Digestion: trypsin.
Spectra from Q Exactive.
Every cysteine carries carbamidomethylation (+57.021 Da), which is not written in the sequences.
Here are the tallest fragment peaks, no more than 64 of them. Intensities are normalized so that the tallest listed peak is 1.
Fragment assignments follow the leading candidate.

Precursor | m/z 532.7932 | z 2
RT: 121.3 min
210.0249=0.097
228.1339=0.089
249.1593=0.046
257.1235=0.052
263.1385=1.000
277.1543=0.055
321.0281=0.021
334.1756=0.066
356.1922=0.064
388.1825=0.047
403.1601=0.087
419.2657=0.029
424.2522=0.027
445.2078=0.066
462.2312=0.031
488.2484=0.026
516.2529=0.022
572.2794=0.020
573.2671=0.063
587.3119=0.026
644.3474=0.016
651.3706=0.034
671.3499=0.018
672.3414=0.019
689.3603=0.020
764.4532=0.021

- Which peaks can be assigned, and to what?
  263.1385,y_2 +PF
228.1339,b_2 +VQ
356.1922,b_3 +Q
689.3603,b_6 +YLG
671.3499,b_6-H2O
672.3414,b_6-NH3
249.1593,int YL-CO
257.1235,int QQ
277.1543,int YL
334.1756,int YLG
462.2312,int QYLG

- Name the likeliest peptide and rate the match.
  VQQYLGIPF
ID confidence: confident

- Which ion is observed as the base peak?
  At m/z 263.1385: y_2, corresponding to the last 2 residues (PF), charge 1+.

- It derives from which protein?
  Carboxylic ester hydrolase (ces3, A0A1S3KM69), residues 64 to 72; it is shared, with other genes numbering 1.

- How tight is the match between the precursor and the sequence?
  Using the theoretical m/z of 532.7924, one obtains an error of +1.5 ppm.